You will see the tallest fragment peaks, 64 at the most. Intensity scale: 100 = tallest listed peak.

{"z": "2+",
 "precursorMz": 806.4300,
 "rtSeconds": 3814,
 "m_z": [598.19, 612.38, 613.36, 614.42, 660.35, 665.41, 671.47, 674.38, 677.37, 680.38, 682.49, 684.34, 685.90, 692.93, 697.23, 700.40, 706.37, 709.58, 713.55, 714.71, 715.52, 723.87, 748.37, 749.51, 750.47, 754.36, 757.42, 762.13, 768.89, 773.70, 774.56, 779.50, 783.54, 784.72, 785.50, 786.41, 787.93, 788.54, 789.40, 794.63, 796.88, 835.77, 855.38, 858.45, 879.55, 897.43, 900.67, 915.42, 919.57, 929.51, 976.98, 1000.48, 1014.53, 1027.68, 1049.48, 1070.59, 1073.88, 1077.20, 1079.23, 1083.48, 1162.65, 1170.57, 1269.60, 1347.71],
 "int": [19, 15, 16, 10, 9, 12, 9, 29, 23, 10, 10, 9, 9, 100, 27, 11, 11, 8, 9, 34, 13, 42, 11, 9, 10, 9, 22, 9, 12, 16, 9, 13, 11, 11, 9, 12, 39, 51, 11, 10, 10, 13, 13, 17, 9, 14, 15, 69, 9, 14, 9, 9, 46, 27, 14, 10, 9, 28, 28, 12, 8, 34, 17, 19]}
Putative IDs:
- DQVVGVVGTGHIGQVF: 99%
Monoisotopic mass: 1610.8417 Da; Precursor mass error: +2.4 ppm; Explained intensity: 34%; Termini: one end was not made by the enzyme
Annotated peaks: 598.19: b6 | 680.38: b7-NH3 | 697.23: b7 | 700.40: y6 | 723.87: b15^2+ | 754.36: b8 | 757.42: y7 | 855.38: b9 | 858.45: y8 | 897.43: y9-H2O | 915.42: y9 | 1014.53: y10 | 1049.48: b11 | 1162.65: b12 | 1170.57: y12 | 1269.60: y13 | 1347.71: b14

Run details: Protease used: trypsin. Fragmentation: CID; instrument: LTQ Orbitrap Velos. MS2 resolution: low (0.5 m/z tolerance).